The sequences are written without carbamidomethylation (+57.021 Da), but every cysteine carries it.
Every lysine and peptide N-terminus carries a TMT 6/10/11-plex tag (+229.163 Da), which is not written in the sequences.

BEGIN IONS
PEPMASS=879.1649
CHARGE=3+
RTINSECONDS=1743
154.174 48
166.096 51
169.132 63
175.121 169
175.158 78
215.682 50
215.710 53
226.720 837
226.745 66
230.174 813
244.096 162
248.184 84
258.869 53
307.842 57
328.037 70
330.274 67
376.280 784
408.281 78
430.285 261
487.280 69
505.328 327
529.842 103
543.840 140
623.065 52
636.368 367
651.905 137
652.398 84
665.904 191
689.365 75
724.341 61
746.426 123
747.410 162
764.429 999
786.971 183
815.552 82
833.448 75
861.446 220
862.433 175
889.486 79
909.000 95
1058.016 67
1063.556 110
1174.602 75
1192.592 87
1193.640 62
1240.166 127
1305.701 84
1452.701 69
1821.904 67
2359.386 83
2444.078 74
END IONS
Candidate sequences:
1. EVKPSSPFLESSSLSGDAALR 99%
Modified residues: only the fixed ones
Molecular formula: C110[13C]8H193N27[15N]2O38
Monoisotopic mass: 2634.4270 Da
Precursor mass error: +17.4 ppm
Intensity explained: 33%
Bond coverage: 10 of 20
Precursor neutral mass: 2634.473 Da
Labelled peaks:
mz,ion
175.121,y1
230.174,whole tag
244.096,internal GDA
408.281,b3²⁺
430.285,y4
543.840,b6²⁺
665.904,b8²⁺
689.365,y7
786.971,b10²⁺
815.552,b3
862.433,y17²⁺
889.486,y9
909.000,b13-NH3²⁺
1063.556,y11
1192.592,y12
1305.701,y13

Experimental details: Sample species: Arabidopsis thaliana. Conditions of this sample: material: whole seedlings. Digestion of the proteins employed trypsin. The spectra come from Q Exactive, and fragmentation was by HCD.